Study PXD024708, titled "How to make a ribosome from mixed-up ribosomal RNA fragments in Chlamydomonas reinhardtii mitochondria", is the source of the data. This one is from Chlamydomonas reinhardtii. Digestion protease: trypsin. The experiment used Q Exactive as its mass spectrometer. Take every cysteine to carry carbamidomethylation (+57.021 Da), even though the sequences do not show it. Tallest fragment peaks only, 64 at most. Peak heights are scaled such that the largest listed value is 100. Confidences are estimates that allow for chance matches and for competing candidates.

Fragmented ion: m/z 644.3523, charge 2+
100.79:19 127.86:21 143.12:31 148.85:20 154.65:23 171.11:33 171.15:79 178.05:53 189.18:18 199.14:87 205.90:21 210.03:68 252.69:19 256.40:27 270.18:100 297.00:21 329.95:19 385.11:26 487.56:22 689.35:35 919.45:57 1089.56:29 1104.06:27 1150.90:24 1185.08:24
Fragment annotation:
- y7, 689.35
- y9 +MV, 919.45
- y11 +AV, 1089.56
- b2 +VV, 199.14
- b3 +A, 270.18
- a2, 171.15
- int. VA-CO, 143.12
- int. VA, 171.11
Likeliest peptide: VVAVMVAEGDAVK
How sure: strong
Modifications: none; Theoretical neutral mass: 1286.6904 Da; Precursor error: -0.3 ppm; Matched intensity: 50%; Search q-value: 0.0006; Stretches of unproven order: M5-V6, A7-K13